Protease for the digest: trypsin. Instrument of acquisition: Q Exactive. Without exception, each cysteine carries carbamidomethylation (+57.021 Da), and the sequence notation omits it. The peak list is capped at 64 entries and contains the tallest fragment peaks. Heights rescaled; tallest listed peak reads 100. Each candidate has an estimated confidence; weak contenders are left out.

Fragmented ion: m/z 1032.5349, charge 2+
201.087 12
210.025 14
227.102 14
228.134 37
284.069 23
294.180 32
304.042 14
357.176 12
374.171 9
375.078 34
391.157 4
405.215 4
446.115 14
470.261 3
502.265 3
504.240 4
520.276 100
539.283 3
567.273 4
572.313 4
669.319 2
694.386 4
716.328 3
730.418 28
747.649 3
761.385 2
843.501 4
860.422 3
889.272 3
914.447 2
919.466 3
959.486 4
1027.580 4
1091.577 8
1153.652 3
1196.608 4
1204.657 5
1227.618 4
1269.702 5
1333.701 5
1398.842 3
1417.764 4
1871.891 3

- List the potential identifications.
  LNLENFEITM(ox)LPIPEFK
Confidence: high

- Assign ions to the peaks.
  227.102 -> int PE, 228.134 -> b2+, 294.180 -> y2+, 357.176 -> int NLE, 374.171 -> int PEF, 405.215 -> y3-H2O+, 470.261 -> b4+, 502.265 -> y4-H2O+, 520.276 -> y4+, 567.273 -> b5-NH3+, 730.418 -> y6+, 843.501 -> y7+, 860.422 -> b7+, 1027.580 -> y9-CH4SO+, 1091.577 -> y9+, 1204.657 -> y10+, 1269.702 -> y11-CH4SO+, 1333.701 -> y11+

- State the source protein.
  Apolipoprotein B-100 (apoba, A0A1S3SQ44), residues 2652 to 2668.

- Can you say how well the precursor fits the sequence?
  The expected m/z is 1032.5397, making the error -4.7 ppm.

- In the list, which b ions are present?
  b2, b4 and b7.